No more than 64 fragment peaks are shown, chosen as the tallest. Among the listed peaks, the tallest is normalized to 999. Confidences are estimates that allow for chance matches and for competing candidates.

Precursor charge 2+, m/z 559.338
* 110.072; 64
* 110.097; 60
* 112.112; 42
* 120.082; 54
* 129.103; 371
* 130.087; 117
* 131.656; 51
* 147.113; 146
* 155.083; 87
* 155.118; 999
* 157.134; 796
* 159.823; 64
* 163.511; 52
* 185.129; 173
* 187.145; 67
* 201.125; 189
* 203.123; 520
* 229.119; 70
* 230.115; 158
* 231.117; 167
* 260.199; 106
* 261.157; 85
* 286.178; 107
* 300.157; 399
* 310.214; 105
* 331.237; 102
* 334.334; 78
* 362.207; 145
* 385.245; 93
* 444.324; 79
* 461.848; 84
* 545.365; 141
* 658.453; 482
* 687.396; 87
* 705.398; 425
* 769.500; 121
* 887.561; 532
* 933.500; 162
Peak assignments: y1 +K (147.113); y2 +L (260.199); y3 +A (331.237); y4 +L (444.324); y5 +T (545.365); y6 +L (658.453); y8 +TQ (887.561); b2 +VM (231.117); y1-H2O (129.103); y1-NH3 (130.087); y7-NH3^2 (385.245); a2 (203.123); int TLA (286.178)
Putative peptide: VMTQLTLALK
Assignment confidence: 99%
Close rivals: -
Modifications: none
Calculated mass: 1116.6577 Da
Source protein: Serine/threonine-protein kinase Nek2 (NEK2, P51955)

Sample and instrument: The sample comes from Homo sapiens. Cleaved with trypsin. Precursors were fragmented using HCD.